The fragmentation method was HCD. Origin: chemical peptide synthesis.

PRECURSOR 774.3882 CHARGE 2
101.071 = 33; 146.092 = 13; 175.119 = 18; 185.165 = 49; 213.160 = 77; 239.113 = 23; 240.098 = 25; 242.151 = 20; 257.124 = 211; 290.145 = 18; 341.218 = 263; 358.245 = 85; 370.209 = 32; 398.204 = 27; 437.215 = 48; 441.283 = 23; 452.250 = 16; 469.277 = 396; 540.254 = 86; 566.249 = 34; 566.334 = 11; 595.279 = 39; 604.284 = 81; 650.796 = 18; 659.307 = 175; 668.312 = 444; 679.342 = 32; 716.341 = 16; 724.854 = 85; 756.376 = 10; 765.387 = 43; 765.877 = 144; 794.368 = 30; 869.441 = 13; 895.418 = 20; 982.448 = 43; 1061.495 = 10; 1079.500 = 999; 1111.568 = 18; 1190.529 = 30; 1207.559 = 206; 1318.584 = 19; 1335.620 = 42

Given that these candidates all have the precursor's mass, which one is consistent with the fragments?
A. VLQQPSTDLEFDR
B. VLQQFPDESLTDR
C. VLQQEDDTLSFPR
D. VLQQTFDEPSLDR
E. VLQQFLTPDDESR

VLQQPSTDLEFDR, option A. Match counts for b and y ions: 20 for A, 12 for B, 11 for C, 12 for D and 11 for E.

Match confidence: confident, 99%
Ion assignments: 1079.500 (y9), 668.312 (y11 2+), 469.277 (b4), 341.218 (b3), 257.124 (int QQ), 1207.559 (y10), 659.307 (y11-H2O 2+), 765.877 (precursor-NH3 2+), 540.254 (y9 2+), 724.854 (y12 2+), 604.284 (y10 2+), 213.160 (b2), 185.165 (a2), 437.215 (y3), 765.387 (precursor-H2O 2+), 982.448 (y8), 1335.620 (y11), 595.279 (y10-H2O 2+), 101.071 (immonium Q), 370.209 (int LQQ), 679.342 (y5), 1190.529 (y10-NH3), 794.368 (y6), 441.283 (a4), 895.418 (y7), 242.151 (int LQ), 1318.584 (y11-NH3), 175.119 (y1), 290.145 (y2), 1111.568 (b10), 716.341 (y12-NH3 2+), 452.250 (b4-NH3), 869.441 (b8), 566.334 (b5), 1061.495 (y9-H2O)